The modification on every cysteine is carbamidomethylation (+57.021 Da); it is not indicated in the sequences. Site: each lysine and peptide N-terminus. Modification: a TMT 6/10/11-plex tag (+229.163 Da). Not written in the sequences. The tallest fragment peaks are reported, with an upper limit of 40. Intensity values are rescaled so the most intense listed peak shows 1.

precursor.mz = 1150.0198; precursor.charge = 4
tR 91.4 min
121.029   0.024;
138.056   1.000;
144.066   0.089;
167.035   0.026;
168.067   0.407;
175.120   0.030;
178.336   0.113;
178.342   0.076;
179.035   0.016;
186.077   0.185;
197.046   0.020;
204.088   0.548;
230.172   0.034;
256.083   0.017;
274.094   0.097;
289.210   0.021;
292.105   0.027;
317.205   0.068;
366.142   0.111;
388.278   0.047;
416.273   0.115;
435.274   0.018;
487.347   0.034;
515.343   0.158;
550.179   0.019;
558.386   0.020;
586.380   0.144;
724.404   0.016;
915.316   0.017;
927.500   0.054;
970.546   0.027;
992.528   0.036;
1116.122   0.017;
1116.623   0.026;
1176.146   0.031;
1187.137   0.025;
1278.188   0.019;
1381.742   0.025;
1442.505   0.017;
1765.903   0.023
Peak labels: nothing assigned
Best hit: unidentified
Measured neutral mass: 4596.050 Da

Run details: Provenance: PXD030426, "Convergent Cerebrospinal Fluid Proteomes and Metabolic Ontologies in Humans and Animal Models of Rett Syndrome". The study covers Homo sapiens and Rattus norvegicus. The peptides come from proteins digested with trypsin. Instrument: Orbitrap Fusion Lumos; fragmentation: HCD.